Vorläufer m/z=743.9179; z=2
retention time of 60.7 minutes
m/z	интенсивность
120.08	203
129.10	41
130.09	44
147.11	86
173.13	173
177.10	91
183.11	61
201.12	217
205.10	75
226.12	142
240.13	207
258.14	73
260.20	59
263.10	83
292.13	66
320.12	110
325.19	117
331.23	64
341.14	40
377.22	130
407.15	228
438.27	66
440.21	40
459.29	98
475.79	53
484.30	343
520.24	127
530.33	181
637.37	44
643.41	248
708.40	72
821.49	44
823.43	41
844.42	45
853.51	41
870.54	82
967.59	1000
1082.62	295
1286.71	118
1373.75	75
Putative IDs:
1. LSGFDPQVLAQALK | 99%
Mods: none
Intensity explained: 95%
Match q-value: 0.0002
Neutral mass: 1485.821 Da
Termini: one end was not made by the enzyme
Ions assigned: 120.08 immonium F | 129.10 y1-H2O | 130.09 y1-NH3 | 147.11 y1 | 173.13 a2 | 177.10 internal-GF-CO | 183.11 b2-H2O | 201.12 b2 | 205.10 internal-GF | 226.12 internal-PQ | 240.13 b3-H2O | 258.14 b3 | 260.20 y2 | 263.10 internal-FD | 292.13 internal-SGF | 320.12 internal-GFD | 325.19 internal-PQV | 331.23 y3 | 341.14 internal-DPQ | 407.15 internal-SGFD | 438.27 internal-PQVL | 440.21 internal-DPQV | 459.29 y4 | 475.79 y9-NH3++ | 484.30 y9++ | 520.24 b5 | 530.33 y5 | 637.37 internal-PQVLAQ | 643.41 y6 | 844.42 b8 | 853.51 y8-NH3 | 870.54 y8 | 967.59 y9 | 1082.62 y10 | 1286.71 y12 | 1373.75 y13

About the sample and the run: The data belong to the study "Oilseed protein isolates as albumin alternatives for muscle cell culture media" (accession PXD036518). Experimental condition: organism: Brassica napus; material: rapeseed protein isolate; extract: alkaline extraction, acid precipitation, soluble at pH 7.2, ultrafiltration 3 kDa. Digest: trypsin. Acquisition details: instrument Orbitrap Exploris 480, fragmentation HCD.